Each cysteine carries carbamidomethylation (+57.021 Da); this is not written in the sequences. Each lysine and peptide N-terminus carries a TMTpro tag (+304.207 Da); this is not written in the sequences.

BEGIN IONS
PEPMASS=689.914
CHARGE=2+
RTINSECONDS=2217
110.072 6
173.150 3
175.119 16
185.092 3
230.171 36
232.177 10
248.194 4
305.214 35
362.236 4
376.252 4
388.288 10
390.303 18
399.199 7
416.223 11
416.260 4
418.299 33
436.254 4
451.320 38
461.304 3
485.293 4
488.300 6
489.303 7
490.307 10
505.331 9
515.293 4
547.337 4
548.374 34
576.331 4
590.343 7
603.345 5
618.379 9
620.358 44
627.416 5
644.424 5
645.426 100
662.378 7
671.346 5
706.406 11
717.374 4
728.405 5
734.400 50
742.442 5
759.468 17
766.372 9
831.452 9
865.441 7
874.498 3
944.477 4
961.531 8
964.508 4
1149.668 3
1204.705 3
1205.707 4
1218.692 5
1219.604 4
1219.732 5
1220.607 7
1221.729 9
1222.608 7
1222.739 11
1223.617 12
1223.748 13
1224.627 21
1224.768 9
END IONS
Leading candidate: LSDNPPK
Reliability: confident, 99%
Calculated monoisotopic mass: 1377.8113 Da
Intensity explained: 55%
Bonds covered: 6 of 6
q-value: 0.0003
Order not fixed by the main ion series: none
Ion assignments: 305.21 cleaved tag | 390.30 a1 | 418.30 b1 | 451.32 y1 | 505.33 b2 | 548.37 y2 | 620.36 b3 | 627.42 y3-H2O | 645.43 y3 | 706.41 a4 | 717.37 b4-NH3 | 734.40 b4 | 742.44 y4-NH3 | 759.47 y4 | 831.45 b5 | 874.50 y5 | 961.53 y6

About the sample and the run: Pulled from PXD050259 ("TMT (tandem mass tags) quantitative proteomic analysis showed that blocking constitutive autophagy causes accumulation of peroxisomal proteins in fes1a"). Sample from Arabidopsis thaliana. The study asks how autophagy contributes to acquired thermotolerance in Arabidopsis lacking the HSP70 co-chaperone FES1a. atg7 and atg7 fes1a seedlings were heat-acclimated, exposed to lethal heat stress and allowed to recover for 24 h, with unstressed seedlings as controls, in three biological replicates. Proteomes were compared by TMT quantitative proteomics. Experimental condition: material: seedlings; medium: MS solid medium. Digestion: trypsin. Spectra were recorded on Q Exactive HF using HCD fragmentation.